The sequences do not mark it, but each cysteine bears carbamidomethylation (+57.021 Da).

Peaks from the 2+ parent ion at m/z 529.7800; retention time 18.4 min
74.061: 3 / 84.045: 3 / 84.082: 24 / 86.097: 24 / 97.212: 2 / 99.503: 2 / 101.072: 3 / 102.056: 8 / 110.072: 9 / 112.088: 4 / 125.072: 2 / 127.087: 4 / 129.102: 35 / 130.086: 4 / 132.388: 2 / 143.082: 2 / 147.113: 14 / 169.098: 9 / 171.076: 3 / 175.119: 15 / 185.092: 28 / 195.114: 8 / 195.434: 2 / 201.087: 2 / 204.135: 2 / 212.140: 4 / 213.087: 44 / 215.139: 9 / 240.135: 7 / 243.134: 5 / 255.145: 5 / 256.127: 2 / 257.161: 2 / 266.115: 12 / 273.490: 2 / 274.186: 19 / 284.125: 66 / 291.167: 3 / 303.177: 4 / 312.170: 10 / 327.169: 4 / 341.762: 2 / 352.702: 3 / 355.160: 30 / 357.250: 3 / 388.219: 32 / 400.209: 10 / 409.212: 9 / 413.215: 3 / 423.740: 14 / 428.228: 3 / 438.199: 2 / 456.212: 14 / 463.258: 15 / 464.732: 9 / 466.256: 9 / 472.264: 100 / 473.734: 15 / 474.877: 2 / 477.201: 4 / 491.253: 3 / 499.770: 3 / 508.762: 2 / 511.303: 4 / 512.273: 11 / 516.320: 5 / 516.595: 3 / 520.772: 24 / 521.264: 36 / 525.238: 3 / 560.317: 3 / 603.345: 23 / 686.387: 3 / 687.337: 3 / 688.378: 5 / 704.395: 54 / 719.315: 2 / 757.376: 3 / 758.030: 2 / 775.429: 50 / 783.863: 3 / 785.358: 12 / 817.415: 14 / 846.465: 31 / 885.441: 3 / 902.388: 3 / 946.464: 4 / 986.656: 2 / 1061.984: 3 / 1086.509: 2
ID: DPAATSKPSGK
Estimated probability: 99%
Modified residues: none; Precursor mass error: +4.8 ppm; Explained intensity: 69%; Protein: Protein phosphatase Slingshot homolog 1 (SSH1, Q8WYL5); Observed mass: 1057.545 Da; Order taken from the database: none
Ions assigned:
74.061,Imm-T
84.082,Imm-K-NH3
129.102,y(1)-H2O
130.086,y(1)-NH3
143.082,internal AA
147.113,y(1)
169.098,internal PA
185.092,a(2)
204.135,y(2)
213.087,b(2)
240.135,internal PAA
256.127,a(3)
266.115,b(3)-H2O
284.125,b(3)
291.167,y(3)
327.169,b(7)-H2O^2
352.702,y(7)^2
355.160,b(4)
388.219,y(4)
423.740,y(9)^2
438.199,b(5)-H2O
456.212,b(5)
463.258,y(10)-H2O^2
472.264,y(10)^2
516.320,y(5)
520.772,precursor-H2O^2
521.264,precursor-NH3^2
525.238,b(6)-H2O
603.345,y(6)
686.387,y(7)-H2O
704.395,y(7)
775.429,y(8)
846.465,y(9)

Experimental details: organism=Homo sapiens. Sample details: material: glioblastoma cell line cells. Fragmentation method: HCD.